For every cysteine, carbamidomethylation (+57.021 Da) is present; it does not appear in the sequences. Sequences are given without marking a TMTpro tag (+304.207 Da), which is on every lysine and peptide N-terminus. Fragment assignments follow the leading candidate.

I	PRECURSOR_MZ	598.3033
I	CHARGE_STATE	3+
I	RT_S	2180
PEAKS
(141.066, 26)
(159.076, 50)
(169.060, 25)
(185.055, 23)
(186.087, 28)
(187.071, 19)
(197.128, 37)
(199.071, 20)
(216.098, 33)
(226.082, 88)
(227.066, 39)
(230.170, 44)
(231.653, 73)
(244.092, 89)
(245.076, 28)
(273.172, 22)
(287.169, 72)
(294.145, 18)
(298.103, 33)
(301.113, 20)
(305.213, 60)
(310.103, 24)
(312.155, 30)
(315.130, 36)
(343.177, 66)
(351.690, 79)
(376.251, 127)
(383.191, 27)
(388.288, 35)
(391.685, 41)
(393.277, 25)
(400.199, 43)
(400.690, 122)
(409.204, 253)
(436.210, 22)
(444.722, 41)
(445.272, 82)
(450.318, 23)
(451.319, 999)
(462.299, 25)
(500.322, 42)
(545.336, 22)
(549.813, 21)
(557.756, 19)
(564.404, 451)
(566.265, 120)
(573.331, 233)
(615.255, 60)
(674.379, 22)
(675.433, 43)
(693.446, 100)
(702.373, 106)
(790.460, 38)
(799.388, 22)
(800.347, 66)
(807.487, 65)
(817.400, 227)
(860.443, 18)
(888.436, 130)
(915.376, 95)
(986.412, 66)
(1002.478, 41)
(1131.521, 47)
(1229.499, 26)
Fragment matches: y1 +K at 451.319, y2 +I at 564.404, y3 +E at 693.446, y4 +N at 807.487, b1 +A at 376.251, b4 +S[+79.9663]QE at 800.347, b5 +D at 915.376, b6 +A at 986.412, b8 +NE at 1229.499, y3-H2O at 675.433, y4-NH3 at 790.460, b2-H3PO4 at 445.272, b3-H3PO4 at 573.331, b4-H3PO4 at 702.373, b5-H3PO4 at 817.400, b6-H3PO4 at 888.436, b7-H3PO4 at 1002.478, b8-H3PO4 at 1131.521, internal-DA-CO at 159.076, internal-AN at 186.087, internal-DA at 187.071, internal-NE-CO at 216.098, internal-NE-H2O at 226.082, internal-ED-H2O at 227.066, internal-NE at 244.092, internal-ED at 245.076, internal-DAN at 301.113, internal-ANE at 315.130, intact tag at 305.213
Peptide matches:
- AS[+79.9663]QEDANEIK (high)
PTMs: phosphorylation on S2
Chemical formula: C60[13C]14H124N15[15N]4O29P
Error: -1.1 ppm
Bonds covered: 7 of 9
Protein match: E3 ubiquitin-protein ligase BRE1A (RNF20, Q5VTR2)
Residues: 552-561
Protein's organism: Homo sapiens
Observed mass: 1791.888 Da
Residues whose order the peaks leave open: S2-E4

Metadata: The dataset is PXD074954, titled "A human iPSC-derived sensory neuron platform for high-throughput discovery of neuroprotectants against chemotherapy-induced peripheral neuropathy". Organism: Homo sapiens. Experimental condition: run type: fraction series; extract: Fe-NTA phosphopeptide enrichment; fraction: 7. Cleavage enzyme: trypsin. Spectra from Orbitrap Ascend, fragmentation method HCD.